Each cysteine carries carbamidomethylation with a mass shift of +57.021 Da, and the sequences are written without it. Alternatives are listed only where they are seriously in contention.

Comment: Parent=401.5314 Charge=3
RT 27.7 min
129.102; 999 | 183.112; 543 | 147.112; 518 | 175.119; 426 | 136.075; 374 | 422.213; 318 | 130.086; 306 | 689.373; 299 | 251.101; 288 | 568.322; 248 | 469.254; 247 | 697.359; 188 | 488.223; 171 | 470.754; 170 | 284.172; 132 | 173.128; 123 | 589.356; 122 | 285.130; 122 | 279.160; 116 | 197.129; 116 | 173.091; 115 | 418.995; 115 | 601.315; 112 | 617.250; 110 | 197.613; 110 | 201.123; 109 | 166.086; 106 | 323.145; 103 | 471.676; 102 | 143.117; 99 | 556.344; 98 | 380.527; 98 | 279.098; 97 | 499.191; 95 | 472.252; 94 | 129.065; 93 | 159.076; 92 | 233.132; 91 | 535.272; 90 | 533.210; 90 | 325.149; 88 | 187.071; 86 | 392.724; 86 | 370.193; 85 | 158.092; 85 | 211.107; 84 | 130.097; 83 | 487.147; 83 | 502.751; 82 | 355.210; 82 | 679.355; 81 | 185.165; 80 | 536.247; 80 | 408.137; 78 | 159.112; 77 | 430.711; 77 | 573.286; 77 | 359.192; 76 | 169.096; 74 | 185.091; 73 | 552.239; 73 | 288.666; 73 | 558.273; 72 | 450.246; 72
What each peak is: 147.11 [y1+]; 284.17 [y2+]; 355.21 [y3+]; 469.25 [y4+]; 568.32 [y5+]; 697.36 [y6+]; 430.71 [y7++]; 488.22 [y8++]; 129.10 [y1-H2O+]; 130.09 [y1-NH3+]; 679.36 [y6-H2O+]; 211.11 [b2-NH3+]; 325.15 [b3-H2O+]; 617.25 [b5-H2O+]; 323.15 [NAH internal]; 408.14 [DYE internal]; 422.21 [VNAH internal]; 136.08 [immonium Y]
Proposed sequence: QVDYEVNAHK
Chance of being right: 99%
PTMs: none | Chemical formula: C52H79N15O18 | Matched intensity: 43% | Backbone bonds with an ion: 8 of 9 | Order not shown by the fragments: Q1-V2

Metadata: Sample source (organism): Cricetulus griseus. The digestion used trypsin. Which instrument and fragmentation? Orbitrap Eclipse and HCD.